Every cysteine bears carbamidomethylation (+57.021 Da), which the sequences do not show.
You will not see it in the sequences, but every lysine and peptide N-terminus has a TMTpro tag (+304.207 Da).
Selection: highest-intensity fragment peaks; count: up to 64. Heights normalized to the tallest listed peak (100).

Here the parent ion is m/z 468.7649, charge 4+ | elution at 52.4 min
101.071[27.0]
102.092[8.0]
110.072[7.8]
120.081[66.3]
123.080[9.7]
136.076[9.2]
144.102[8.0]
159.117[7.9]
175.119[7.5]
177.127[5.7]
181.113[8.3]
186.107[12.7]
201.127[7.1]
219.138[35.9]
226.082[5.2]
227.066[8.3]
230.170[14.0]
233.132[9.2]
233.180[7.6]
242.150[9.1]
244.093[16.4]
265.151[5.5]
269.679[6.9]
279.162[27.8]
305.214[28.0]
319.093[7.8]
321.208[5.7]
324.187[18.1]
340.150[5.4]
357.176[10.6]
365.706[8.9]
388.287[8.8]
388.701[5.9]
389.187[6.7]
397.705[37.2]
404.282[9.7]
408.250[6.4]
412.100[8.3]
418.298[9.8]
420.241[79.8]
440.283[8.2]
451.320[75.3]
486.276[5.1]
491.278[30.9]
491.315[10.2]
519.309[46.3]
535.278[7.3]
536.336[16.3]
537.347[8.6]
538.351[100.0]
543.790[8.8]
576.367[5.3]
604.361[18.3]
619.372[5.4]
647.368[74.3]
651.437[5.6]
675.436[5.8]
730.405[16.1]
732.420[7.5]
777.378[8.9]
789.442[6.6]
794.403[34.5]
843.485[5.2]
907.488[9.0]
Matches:
- DVQM(+15.99)LQDAISK (prob. 99%)
Molecular formula: C68[13C]14H140N16[15N]4O26S; Error: -0.8 ppm; Explained intensity: 52%; Bonds covered: 8 of 10; Source protein: Hsp90 co-chaperone Cdc37 (CDC37, Q16543); Position in protein: 313-323; Observed mass: 1871.030 Da; Stretches of unproven order: Q6-A8
Interpreted peaks: 101.07 immonium Q | 242.15 internal LQ | 244.09 internal QD | 269.68 y2^2 | 305.21 whole tag | 357.18 internal LQD | 389.19 internal QM(+15.99)L | 420.24 b1 | 451.32 y1 | 491.32 a2 | 519.31 b2 | 538.35 y2 | 619.37 a3 | 647.37 b3 | 651.44 y3 | 730.41 b4-CH4SO | 777.38 b4-NH3 | 794.40 b4 | 843.49 b5-CH4SO | 907.49 b5

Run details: Sampled organism(s): Homo sapiens. Recorded for this sample: strain: PC3; fraction: 12. Digestion enzyme: trypsin. How were the spectra acquired? On Q Exactive, using HCD.